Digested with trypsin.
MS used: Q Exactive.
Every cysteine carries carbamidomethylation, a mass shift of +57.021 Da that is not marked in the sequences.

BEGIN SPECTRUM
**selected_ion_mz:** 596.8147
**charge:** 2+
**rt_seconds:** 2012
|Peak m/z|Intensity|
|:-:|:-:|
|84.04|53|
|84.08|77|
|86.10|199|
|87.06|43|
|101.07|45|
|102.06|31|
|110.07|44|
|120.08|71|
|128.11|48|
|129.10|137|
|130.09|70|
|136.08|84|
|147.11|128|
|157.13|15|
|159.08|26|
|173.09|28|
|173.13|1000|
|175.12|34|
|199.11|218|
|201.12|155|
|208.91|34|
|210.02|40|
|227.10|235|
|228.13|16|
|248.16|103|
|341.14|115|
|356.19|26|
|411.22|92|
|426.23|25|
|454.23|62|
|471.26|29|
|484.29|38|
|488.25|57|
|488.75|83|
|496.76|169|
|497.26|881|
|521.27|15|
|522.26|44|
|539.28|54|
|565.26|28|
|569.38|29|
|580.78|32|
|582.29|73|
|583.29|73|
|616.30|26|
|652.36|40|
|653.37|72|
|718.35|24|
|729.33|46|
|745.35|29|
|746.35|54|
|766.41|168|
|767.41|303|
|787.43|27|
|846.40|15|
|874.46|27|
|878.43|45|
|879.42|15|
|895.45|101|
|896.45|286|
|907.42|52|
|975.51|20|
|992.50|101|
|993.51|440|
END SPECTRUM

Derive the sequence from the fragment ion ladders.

The 2+ precursor ion, m/z 596.8147, has neutral mass 1191.615 Da.

Take water plus a proton (19.018) as the start and read the y series from the C-terminus:
y1 147.11: +128.09 = K
y2 248.16: +101.05 = T
y3 411.22: +163.06 = Y
y4 539.28: +128.06 = Q
y5 652.36: +113.08 = L/I
y6 766.41: +114.05 = N
y7 895.45: +129.04 = E
y8 992.50: +97.05 = P
Interval from the last y ion to the full peptide (MH+): 200.12 = maybe L/I + S, or T + V; order not shown

That gives [gap 200.12]PENLQYTK; these steps do not settle the rest. Mass does not tell L from I, so L stands for either.

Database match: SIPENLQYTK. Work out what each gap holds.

SI weighs 200.116, for the gap of 200.12.
Calculated mass 1191.614 Da; observed 1191.615 Da.

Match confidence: 0.99
Fragment matches:
a2 173.13
Imm-L/I 86.10
y8 2+ 496.76
y6 766.41
b2 201.12
y1-H2O 129.10
y1 147.11
int(PEN) 341.14
y2 248.16
y8 992.50
y7 895.45
y3 411.22
Imm-Y 136.08
Imm-K-NH3 84.08
int(PENLQ) 582.29
y1-NH3 130.09
int(IPEN) 454.23
y8-NH3 2+ 488.25
y4 539.28
Imm-E-H2O 84.04
y7-NH3 878.43
Imm-Q 101.07
Imm-N 87.06
y5 652.36
Imm-E 102.06
int(PENLQY) 745.35
int(NLQ) 356.19
y4-H2O 521.27